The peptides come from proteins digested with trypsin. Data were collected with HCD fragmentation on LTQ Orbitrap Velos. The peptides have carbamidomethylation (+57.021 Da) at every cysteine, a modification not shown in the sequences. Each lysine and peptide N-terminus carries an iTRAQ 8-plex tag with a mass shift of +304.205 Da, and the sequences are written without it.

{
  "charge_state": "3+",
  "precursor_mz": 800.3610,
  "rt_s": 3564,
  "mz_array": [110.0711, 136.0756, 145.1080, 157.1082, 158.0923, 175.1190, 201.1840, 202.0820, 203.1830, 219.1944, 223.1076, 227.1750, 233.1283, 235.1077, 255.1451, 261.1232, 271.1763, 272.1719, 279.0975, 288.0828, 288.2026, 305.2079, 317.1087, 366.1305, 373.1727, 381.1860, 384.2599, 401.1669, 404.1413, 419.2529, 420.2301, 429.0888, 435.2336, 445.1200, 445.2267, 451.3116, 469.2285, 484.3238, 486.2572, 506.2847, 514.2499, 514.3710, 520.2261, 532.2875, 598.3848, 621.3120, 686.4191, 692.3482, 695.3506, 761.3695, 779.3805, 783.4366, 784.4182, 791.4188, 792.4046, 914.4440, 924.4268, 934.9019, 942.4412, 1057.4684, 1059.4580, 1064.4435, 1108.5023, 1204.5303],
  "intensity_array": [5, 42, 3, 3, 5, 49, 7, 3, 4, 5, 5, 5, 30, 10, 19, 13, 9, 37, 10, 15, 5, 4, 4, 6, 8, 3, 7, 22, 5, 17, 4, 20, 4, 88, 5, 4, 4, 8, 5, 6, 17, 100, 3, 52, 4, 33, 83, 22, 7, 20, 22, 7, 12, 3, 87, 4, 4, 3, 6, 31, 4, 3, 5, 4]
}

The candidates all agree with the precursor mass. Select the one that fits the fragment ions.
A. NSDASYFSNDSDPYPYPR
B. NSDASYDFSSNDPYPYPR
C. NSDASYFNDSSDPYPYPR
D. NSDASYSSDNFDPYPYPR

Option B: NSDASYDFSSNDPYPYPR. Looking at matched b and y ions, we get 12 for A, 15 for B, 12 for C and 12 for D.

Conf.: 0.99
Peaks accounted for:
y1 +R: 175.1190
y2 +P: 272.1719
y3 +Y: 435.2336
y4 +P: 532.2875
y5 +Y: 695.3506
y6 +P: 792.4046
y9 +SND: 1108.5023
b1 +N: 419.2529
b2 +S: 506.2847
b3 +D: 621.3120
b4 +A: 692.3482
b5 +S: 779.3805
b6 +Y: 942.4412
b7 +D: 1057.4684
b8 +F: 1204.5303
y1-H2O: 157.1082
y1-NH3: 158.0923
y2-NH3: 255.1451
b5-H2O: 761.3695
b6-H2O: 924.4268
a6: 914.4440
int. SN: 202.0820
int. PY-CO: 233.1283
int. FS: 235.1077
int. PY: 261.1232
int. YD: 279.0975
int. SND: 317.1087
int. SYD: 366.1305
int. SSND: 404.1413
Imm-Y: 136.0756
intact tag: 305.2079